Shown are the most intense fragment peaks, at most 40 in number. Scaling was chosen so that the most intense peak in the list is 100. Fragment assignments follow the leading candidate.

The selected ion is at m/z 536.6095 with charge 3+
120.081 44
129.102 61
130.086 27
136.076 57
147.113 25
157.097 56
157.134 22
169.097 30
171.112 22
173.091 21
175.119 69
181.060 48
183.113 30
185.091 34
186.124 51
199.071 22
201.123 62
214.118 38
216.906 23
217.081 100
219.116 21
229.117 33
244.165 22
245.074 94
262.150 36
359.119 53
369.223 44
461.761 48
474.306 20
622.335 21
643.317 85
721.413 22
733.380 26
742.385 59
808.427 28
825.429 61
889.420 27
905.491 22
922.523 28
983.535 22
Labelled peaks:
ion	m/z
a2	217.081
b2	245.074
y1	175.119
b3	359.119
y9++	461.761
y3	369.223
int. VGG	214.118
y8-NH3	808.427
y9	922.523
y7-NH3	721.413
y9-NH3	905.491
y6-NH3	622.335
Call: DENVEVPSVGGRPPR
Reliability: probable, 90%
Backbone bonds with an ion: 5 of 14; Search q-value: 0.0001; Protein match: Cell division protein FtsA (ftsA, B4F107); Position in protein: 272-286; Taxon: Proteus mirabilis; Observed mass: 1606.807 Da; Order not shown by the fragments: D1-E2, V4-V6, P7-R12

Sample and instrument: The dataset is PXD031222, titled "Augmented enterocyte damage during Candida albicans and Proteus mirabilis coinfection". Organisms in this study: Candida albicans and Proteus mirabilis HI4320. Sample conditions: strain: HI4320; medium: KBM cell culture medium; treatment: none (unconditioned medium); time: 5 h. Proteolysis was carried out with trypsin. Data were collected on Q Exactive HF.